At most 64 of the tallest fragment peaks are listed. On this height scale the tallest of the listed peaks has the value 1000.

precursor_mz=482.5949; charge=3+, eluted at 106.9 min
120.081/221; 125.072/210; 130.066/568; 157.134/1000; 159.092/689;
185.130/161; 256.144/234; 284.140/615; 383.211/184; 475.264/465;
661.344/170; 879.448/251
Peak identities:
y4: 475.264
y5 +W: 661.344
y7 +FA: 879.448
b2 +AI: 185.130
a2: 157.134
internal PW-CO: 256.144
internal PW: 284.140
internal PWV: 383.211
Imm-F: 120.081
Imm-W: 159.092
Putative peptide: AIPWVFAWTQAR
Confidence: good, 90%
Modifications: none
Molecular formula: C71H100N18O15
Calculated monoisotopic mass: 1444.7616 Da
Precursor mass error: +0.9 ppm
Explained intensity: 84%
Cleavages seen: 4 of 11
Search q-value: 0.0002
Observed mass: 1444.763 Da
Order not fixed by the main ion series: A1-I2, P3-V5, F6-A7, T9-R12

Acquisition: Derived from Microbacterium sp. Sample details: strain: HG3. Peptides were produced with trypsin as the protease. Instrument used: Q Exactive HF.